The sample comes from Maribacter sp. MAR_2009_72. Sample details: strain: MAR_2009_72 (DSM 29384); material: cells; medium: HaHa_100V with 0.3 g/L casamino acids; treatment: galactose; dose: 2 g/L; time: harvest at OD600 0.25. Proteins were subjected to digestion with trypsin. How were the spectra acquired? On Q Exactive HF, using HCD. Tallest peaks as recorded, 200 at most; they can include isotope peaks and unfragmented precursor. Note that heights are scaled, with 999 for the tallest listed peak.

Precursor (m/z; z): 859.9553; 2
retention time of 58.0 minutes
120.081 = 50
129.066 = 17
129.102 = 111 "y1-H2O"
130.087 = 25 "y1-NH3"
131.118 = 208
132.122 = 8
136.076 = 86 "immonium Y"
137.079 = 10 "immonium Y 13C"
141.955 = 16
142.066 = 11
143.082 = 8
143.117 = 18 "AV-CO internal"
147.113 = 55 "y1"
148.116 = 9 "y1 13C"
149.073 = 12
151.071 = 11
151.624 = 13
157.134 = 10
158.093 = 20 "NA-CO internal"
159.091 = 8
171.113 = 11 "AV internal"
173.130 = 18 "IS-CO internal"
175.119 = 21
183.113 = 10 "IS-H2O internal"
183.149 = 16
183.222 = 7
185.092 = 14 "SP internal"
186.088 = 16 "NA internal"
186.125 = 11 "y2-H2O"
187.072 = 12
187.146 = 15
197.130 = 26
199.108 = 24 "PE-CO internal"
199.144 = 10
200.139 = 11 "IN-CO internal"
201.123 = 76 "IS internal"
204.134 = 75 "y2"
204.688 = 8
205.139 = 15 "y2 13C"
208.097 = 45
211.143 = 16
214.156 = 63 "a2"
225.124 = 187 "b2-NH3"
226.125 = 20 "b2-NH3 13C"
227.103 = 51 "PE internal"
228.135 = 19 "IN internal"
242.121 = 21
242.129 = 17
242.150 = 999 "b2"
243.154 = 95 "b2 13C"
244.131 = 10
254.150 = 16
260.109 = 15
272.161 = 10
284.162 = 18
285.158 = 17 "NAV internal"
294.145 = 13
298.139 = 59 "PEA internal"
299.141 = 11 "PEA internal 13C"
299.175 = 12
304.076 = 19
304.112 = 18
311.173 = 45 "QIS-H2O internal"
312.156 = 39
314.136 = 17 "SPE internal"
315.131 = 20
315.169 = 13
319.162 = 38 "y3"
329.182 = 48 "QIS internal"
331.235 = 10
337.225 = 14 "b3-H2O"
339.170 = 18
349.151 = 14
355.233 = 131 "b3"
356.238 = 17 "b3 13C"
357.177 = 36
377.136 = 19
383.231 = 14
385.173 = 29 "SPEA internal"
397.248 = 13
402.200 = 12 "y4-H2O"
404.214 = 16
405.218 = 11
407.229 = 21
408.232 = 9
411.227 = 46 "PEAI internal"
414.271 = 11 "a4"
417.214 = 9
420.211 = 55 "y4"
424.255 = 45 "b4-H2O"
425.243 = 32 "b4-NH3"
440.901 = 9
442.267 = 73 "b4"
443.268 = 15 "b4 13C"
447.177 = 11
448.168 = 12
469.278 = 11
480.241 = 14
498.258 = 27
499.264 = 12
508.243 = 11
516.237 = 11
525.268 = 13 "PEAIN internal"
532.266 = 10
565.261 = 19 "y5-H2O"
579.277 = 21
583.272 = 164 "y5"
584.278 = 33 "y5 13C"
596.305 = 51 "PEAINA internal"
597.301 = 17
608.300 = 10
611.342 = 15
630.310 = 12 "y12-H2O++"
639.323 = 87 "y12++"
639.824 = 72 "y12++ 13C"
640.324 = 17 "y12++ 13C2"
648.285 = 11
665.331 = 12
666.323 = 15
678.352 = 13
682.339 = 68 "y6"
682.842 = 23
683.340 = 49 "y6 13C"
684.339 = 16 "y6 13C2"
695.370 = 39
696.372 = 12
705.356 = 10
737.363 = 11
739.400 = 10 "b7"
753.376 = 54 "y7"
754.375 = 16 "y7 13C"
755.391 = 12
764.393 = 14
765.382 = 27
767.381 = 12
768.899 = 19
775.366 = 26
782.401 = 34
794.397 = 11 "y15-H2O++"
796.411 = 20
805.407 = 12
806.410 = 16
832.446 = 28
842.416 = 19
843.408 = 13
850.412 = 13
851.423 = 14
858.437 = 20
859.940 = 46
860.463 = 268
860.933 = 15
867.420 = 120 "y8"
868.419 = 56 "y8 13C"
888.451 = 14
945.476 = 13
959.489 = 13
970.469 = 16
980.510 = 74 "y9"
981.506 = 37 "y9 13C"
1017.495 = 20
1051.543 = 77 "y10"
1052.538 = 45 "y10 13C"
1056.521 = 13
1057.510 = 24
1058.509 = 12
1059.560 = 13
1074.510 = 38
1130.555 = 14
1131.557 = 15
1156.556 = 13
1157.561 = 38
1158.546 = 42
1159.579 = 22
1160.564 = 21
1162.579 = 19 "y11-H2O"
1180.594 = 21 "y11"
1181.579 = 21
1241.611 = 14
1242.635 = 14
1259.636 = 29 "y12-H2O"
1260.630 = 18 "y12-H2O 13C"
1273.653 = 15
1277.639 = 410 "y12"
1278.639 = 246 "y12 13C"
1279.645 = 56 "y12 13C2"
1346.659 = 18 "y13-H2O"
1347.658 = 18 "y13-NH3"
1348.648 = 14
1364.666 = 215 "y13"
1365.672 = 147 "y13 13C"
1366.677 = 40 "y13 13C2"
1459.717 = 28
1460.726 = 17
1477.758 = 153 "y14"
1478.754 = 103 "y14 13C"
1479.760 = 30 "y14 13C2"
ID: LQISPEAINAVYTN[+0.9840]GK
Est. probability: 0.99
Elemental formula: C76H123N19O26
Precursor error: +4.3 ppm
Bonds covered: 14 of 15
Precursor neutral mass: 1717.896 Da
Order not shown by the fragments: L1-Q2